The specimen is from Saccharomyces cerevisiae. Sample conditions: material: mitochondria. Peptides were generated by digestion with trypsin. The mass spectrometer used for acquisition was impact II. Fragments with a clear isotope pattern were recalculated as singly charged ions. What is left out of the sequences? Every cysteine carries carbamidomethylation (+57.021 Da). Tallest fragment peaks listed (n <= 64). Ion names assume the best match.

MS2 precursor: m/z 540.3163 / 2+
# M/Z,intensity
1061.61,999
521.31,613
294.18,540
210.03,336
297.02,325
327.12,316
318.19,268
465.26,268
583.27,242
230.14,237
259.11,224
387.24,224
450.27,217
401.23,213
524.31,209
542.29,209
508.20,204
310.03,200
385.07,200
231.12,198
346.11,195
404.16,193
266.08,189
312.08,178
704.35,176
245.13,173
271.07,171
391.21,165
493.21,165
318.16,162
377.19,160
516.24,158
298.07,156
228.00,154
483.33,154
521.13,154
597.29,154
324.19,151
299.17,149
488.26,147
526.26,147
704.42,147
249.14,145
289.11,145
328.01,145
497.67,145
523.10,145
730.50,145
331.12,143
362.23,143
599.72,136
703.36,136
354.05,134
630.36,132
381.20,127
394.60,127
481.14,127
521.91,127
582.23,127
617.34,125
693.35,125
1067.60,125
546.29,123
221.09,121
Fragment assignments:
y(2) +FK 294.18
y(4) +VG 450.27
y(5) +A 521.31
b(6) 630.36
b(2)-NH3 259.11
Interpretation: QFGLLAVGFK
Probability: 0.90
Calculated mass: 1078.6175 Da | Precursor error: +0.5 ppm | Intensity explained: 13% | Cleavages seen: 3 of 9 | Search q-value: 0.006 | Order not shown by the fragments: Q1-L5, V7-G8, F9-K10